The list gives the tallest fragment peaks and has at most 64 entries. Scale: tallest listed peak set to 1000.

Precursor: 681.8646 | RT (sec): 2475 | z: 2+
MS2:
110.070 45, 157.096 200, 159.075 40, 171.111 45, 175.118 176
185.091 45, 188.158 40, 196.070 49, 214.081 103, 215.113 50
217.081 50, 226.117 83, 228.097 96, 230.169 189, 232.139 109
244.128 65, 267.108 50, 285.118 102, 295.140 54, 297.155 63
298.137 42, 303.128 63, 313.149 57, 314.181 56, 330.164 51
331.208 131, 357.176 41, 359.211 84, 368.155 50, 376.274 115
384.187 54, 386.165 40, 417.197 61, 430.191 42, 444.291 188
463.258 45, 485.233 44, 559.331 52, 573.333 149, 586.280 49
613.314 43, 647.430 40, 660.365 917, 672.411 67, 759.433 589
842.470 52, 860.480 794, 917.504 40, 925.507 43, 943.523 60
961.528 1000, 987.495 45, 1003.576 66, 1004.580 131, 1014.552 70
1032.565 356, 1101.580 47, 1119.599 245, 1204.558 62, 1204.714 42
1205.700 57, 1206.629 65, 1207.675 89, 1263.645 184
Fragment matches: 175.118 -> y1 +R | 232.139 -> y2 +G | 331.208 -> y3 +V | 444.291 -> y4 +I | 573.333 -> y5 +E | 660.365 -> y6 +S | 759.433 -> y7 +V | 860.480 -> y8 +T | 961.528 -> y9 +T | 1032.565 -> y10 +A | 1119.599 -> y11 +S | 1206.629 -> y12 +S | 1263.645 -> y13 +G | 157.096 -> b2 +VG | 244.128 -> b3 +S | 215.113 -> y2-17 | 314.181 -> y3-17 | 842.470 -> y8-18 | 943.523 -> y9-18 | 1014.552 -> y10-18 | 1101.580 -> y11-18 | 226.117 -> b3-18 | 313.149 -> b4-18 | 384.187 -> b5-18 | 485.233 -> b6-18 | 586.280 -> b7-18 | 159.075 -> internal SA | 217.081 -> internal SE | 303.128 -> internal GSSA | 330.164 -> internal SEI | 417.197 -> internal TVSE
Sequence: VGSSATTVSEIVGR
ID confidence: 0.99
Mods: none
Molecular formula: C56H99N17O22
Calculated mass: 1361.7151 Da
Share of listed intensity explained: 74%
Bonds covered: 13 of 13
Measured neutral mass: 1361.715 Da
Stretches of unproven order: none

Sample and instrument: Organism: Felis catus. The study profiles metabolic reprogramming in the kidneys of domestic cats with spontaneous chronic kidney disease, comparing healthy controls, early-stage (IRIS 1/2) and late-stage (IRIS 3/4) CKD. Renal cortex and medulla proteomes were measured with TMT 6-plex multiplexing, with pooled reference channels in every set, alongside serum metabolomics and tissue RNA-seq. Sample details: material: kidney cortex. The proteins were cleaved with trypsin. The spectra were recorded on Orbitrap Fusion Lumos.